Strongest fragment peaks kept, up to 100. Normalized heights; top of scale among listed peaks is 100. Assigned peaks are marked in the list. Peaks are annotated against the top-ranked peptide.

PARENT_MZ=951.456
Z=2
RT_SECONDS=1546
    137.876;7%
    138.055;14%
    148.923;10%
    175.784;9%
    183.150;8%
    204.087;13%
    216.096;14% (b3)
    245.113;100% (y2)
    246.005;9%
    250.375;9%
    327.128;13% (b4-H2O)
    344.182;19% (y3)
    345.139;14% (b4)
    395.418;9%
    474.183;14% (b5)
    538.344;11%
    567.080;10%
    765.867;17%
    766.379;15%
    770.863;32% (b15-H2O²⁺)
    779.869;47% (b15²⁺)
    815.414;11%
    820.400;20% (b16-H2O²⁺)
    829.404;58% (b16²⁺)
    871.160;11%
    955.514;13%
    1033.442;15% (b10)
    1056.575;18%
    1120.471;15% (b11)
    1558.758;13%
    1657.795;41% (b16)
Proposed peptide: SGAEEQTSKDSPNKVVPE [strong, 90%]
Formula: C78H128N22O33; Backbone bonds with an ion: 7 of 17; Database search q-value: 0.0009; Protein: Trans-Golgi network integral membrane protein 2 (TGOLN2, O43493); Position in protein: 238-255; Taxon: Homo sapiens; Neutral mass: 1900.897 Da; Order not fixed by the main ion series: S1-A3, Q6-D10, P12-V15, P17-E18

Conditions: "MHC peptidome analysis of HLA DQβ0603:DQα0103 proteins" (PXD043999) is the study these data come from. The analysed material came from Homo sapiens. HLA class II DQB1*06:03:DQA1*01:03 proteins were purified from two EBV-transformed B cell lines and their bound peptides were identified by LC-MS/MS. The question is which HLA class I derived peptides are presented, in a line strongly reactive to a patient serum versus a weakly reactive one. Conditions of this sample: material: EBV-transformed B cell line, HLA-DQ peptidome. Enzyme field: none; sample not digested. Which instrument and fragmentation? Q Exactive and HCD.